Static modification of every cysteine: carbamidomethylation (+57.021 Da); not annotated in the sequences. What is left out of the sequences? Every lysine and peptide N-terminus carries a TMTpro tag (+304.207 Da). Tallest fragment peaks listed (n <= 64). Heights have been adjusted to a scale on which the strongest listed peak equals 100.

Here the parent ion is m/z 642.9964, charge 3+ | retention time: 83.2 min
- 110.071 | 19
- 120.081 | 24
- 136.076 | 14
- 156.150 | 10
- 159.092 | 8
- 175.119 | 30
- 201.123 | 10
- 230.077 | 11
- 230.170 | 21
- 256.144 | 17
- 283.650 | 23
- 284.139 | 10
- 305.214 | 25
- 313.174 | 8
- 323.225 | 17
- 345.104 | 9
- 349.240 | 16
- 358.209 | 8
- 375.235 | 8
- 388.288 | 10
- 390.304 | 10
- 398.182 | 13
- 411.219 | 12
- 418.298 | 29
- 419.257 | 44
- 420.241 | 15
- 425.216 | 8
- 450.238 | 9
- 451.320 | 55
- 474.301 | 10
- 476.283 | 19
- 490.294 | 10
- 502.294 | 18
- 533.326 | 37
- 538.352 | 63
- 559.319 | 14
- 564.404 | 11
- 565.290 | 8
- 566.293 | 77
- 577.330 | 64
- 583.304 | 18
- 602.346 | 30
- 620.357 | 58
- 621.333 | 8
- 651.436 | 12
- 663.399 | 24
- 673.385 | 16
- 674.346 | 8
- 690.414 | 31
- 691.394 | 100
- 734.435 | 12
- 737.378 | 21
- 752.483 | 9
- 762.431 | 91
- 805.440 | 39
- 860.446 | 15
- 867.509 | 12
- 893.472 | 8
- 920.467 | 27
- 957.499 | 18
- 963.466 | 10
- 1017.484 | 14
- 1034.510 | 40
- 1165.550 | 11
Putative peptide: IDSAAMNDDITTSLR - 99%
Molecular formula: C73[13C]7H136N20[15N]2O30S
Precursor mass error: -0.8 ppm
Bonds covered: 13 of 14
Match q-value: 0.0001
Source protein: Exosome complex exonuclease RRP44 (Dis3, Q9CSH3)
Location: 597-611
Organism: Mus musculus
Ion assignments:
- 110.071 | 19 unassigned
- 120.081 | 24 unassigned
- 136.076 | 14 unassigned
- 156.150 | 10 unassigned
- 159.092 | 8 unassigned
- 175.119 | 30 y1
- 201.123 | 10 SL internal
- 230.077 | 11 ND internal
- 230.170 | 21 unassigned
- 256.144 | 17 unassigned
- 283.650 | 23 unassigned
- 284.139 | 10 unassigned
- 305.214 | 25 tag ion
- 313.174 | 8 unassigned
- 323.225 | 17 unassigned
- 345.104 | 9 NDD internal
- 349.240 | 16 unassigned
- 358.209 | 8 y3-NH3
- 375.235 | 8 y3
- 388.288 | 10 unassigned
- 390.304 | 10 a1
- 398.182 | 13 unassigned
- 411.219 | 12 unassigned
- 418.298 | 29 b1
- 419.257 | 44 unassigned
- 420.241 | 15 unassigned
- 425.216 | 8 unassigned
- 450.238 | 9 unassigned
- 451.320 | 55 unassigned
- 474.301 | 10 unassigned
- 476.283 | 19 y4
- 490.294 | 10 unassigned
- 502.294 | 18 unassigned
- 533.326 | 37 b2
- 538.352 | 63 unassigned
- 559.319 | 14 y5-H2O
- 564.404 | 11 unassigned
- 565.290 | 8 unassigned
- 566.293 | 77 unassigned
- 577.330 | 64 y5
- 583.304 | 18 unassigned
- 602.346 | 30 b3-H2O
- 620.357 | 58 b3
- 621.333 | 8 unassigned
- 651.436 | 12 unassigned
- 663.399 | 24 a4
- 673.385 | 16 b4-H2O
- 674.346 | 8 unassigned
- 690.414 | 31 y6
- 691.394 | 100 b4
- 734.435 | 12 a5
- 737.378 | 21 unassigned
- 752.483 | 9 unassigned
- 762.431 | 91 b5
- 805.440 | 39 y7
- 860.446 | 15 unassigned
- 867.509 | 12 unassigned
- 893.472 | 8 b6
- 920.467 | 27 y8
- 957.499 | 18 unassigned
- 963.466 | 10 unassigned
- 1017.484 | 14 y9-NH3
- 1034.510 | 40 y9
- 1165.550 | 11 y10
Probable second peptide in the scan: NM(ox)PWNVDTLSK, 3+, precursor 643.68. Ions: 451.320 -> y1; 538.352 -> y2; 566.293 -> b2; 651.436 -> y3; 752.483 -> y4; 867.509 -> y5; 963.466 -> b5

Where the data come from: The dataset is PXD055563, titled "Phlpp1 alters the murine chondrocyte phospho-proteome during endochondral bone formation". The sample is from Mus musculus. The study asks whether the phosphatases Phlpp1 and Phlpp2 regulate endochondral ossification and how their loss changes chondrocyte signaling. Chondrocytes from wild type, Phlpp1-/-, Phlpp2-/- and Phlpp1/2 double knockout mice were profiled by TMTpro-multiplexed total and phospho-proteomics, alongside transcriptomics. Sample conditions: material: chondrocytes; extract: total protein (unenriched); fraction: 08. enzyme=trypsin. Data were collected on Orbitrap Fusion Lumos.